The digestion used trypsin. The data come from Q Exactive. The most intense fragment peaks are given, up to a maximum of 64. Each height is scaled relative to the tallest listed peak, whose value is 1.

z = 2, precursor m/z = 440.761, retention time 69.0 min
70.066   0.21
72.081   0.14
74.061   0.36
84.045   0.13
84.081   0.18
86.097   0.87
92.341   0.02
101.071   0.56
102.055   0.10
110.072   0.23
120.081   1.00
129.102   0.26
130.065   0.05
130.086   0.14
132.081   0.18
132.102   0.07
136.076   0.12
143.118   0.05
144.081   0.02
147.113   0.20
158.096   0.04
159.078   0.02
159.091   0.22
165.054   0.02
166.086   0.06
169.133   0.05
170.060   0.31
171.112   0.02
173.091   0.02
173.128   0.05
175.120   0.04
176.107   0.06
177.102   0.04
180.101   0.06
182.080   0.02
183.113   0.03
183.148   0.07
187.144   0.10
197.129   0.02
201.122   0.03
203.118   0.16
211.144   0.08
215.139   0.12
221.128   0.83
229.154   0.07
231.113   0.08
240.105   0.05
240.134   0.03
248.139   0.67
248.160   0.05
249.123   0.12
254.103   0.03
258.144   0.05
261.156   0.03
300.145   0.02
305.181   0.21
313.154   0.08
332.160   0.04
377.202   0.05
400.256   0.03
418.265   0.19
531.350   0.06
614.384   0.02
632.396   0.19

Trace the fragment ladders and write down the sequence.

From precursor m/z 440.761 and charge 2+, the neutral mass comes to 879.507 Da.

From the C-terminus, the y series, with water plus one proton (19.018) as its origin:
y1 147.113: +128.095 = K
y2 248.160: +101.047 = T
y3 305.181: +57.021 = G
y4 418.265: +113.084 = L/I
y5 531.350: +113.085 = L/I
y6 632.396: +101.046 = T
From the final y ion to the whole peptide (MH+): 248.12 = a gap consistent with F + T

What the steps support is [248.12 Da]TLLGTK; they leave the rest open. Leu and Ile weigh the same, so both are written L.

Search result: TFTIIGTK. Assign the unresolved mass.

The gap of 248.12 is TF, calculated 248.116.
Peptide mass: 879.507 Da (calculated).

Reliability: 0.99
Matched peaks:
mz,ion
74.061,a1
84.081,imm K-NH3
86.097,imm L/I
120.081,imm F
129.102,y1-H2O
130.086,y1-NH3
143.118,int IG-CO
147.113,y1
159.078,int GT
171.112,int IG
187.144,int TI-CO
197.129,int TI-H2O
201.122,y4-NH3++
215.139,int TI
221.128,a2
231.113,b2-H2O
248.160,y2
249.123,b2
305.181,y3
332.160,b3-H2O
400.256,y4-H2O
418.265,y4
531.350,y5
614.384,y6-H2O
632.396,y6